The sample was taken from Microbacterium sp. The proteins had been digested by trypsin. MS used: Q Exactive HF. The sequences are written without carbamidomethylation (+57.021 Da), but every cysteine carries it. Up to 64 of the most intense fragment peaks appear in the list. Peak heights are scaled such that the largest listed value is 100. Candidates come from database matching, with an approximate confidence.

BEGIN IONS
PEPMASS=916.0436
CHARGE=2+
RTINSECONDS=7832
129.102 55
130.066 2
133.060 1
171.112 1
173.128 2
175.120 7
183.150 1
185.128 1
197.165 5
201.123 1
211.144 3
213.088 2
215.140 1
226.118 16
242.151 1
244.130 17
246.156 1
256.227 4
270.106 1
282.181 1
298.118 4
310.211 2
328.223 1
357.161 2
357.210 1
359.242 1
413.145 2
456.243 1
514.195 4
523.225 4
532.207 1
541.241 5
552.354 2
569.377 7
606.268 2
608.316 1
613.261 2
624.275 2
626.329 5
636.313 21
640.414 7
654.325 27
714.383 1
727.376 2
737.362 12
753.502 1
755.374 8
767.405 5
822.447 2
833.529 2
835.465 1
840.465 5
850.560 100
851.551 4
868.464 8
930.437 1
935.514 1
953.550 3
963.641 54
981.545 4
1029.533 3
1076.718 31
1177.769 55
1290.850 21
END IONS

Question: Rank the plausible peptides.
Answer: [Gln->pyro-Glu]-QWDKLTILPIAPLLAR
How sure: almost certain, 99%

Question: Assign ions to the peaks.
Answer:
175.120 y1
183.150 int(LP-CO)
185.128 int(IA)
211.144 int(LP)
215.140 int(LT)
244.130 int(DK)
246.156 y2
282.181 int(PIA)
298.118 b2
310.211 int(LTI-H2O)
328.223 int(LTI)
359.242 y3
413.145 b3
523.225 b4-H2O
541.241 b4
552.354 y5-NH3
569.377 y5
626.329 a5
636.313 b5-H2O
640.414 y6
654.325 b5
727.376 a6
737.362 b6-H2O
753.502 y7
755.374 b6
833.529 y8-NH3
840.465 a7
850.560 y8
868.464 b7
953.550 a8
963.641 y9
981.545 b8
1076.718 y10
1177.769 y11
1290.850 y12

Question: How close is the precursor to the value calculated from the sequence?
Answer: With a calculated m/z of 916.0456, the error comes to -2.2 ppm.

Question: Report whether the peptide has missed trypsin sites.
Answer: Yes, 1: after K4.

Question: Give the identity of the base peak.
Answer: m/z 850.560 is y8: the last 8 residues (PIAPLLAR), charge 1+.

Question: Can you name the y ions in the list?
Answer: y1, y2, y3, y5, y6, y7, y8, y9, y10, y11 and y12.